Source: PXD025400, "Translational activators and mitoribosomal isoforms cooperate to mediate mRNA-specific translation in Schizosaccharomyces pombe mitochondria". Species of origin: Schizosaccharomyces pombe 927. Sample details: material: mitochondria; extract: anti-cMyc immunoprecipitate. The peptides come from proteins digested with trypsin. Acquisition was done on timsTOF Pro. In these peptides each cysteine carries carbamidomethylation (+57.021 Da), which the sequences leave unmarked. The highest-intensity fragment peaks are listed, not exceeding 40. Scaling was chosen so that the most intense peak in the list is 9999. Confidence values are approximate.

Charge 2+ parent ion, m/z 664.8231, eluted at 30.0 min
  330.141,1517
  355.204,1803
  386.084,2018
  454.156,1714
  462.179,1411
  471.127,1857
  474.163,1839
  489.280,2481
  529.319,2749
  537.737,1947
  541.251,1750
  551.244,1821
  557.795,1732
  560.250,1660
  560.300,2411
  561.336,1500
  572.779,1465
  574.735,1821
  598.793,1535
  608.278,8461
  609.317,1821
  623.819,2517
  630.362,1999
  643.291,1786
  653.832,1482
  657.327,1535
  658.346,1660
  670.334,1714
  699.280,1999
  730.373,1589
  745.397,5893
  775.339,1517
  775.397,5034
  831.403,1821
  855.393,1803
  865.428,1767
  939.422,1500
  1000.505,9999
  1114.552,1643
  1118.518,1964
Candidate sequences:
1. LPEDEDTPEKR	firm
PTMs: none
Precursor error: +4.6 ppm
Bonds covered: 5 of 10
Protein's organism: Schizosaccharomyces pombe
Precursor neutral mass: 1327.632 Da
Order not fixed by the main ion series: E3-E5, P8-R11
Matched peaks: 355.204 internal PEK; 529.319 y(4); 551.244 y(9)-17^2; 608.278 y(10)^2; 630.362 y(5); 699.280 b(6); 745.397 y(6); 1118.518 y(9)